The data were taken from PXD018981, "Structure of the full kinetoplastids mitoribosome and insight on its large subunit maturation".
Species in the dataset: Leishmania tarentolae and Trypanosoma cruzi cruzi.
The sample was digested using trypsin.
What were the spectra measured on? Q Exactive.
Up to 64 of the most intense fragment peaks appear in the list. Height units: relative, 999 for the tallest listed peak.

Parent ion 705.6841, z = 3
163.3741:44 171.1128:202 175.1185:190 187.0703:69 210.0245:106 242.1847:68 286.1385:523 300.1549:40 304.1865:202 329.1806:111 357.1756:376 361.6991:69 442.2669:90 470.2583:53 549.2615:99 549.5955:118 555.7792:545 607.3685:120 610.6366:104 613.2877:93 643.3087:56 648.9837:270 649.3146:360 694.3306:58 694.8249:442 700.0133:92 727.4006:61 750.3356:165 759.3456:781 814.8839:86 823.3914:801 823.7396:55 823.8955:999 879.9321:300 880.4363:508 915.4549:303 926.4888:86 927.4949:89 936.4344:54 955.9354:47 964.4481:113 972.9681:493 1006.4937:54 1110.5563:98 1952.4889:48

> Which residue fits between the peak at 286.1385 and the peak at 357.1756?
The spacing of 71.0371 matches alanine (A), whose residue mass is 71.0371.

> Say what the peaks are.
175.1185 y1; 607.3685 y4; 304.1865 y4²⁺; 361.6991 y5²⁺; 1110.5563 y9; 555.7792 y9²⁺; 613.2877 y10²⁺; 694.8249 y11²⁺; 759.3456 y12²⁺; 823.3914 y13²⁺; 879.9321 y14²⁺; 915.4549 y15²⁺; 610.6366 y15³⁺; 972.9681 y16²⁺; 648.9837 y16³⁺; 171.1128 b2; 286.1385 b3; 357.1756 b4; 470.2583 b5; 727.4006 b7; 1006.4937 y8-NH3; 750.3356 y12-H2O²⁺; 814.8839 y13-NH3²⁺; 964.4481 y16-NH3²⁺; 329.1806 a4; 442.2669 a5; 700.0133 parent-NH3³⁺; 187.0703 int(DA); 242.1847 int(LK); 300.1549 int(IDA); 649.3146 y16³⁺ iso1; 823.8955 y13²⁺ iso1; 880.4363 y14²⁺ iso1

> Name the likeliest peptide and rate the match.
1) GIDALKEYDSATEDIYRR 99%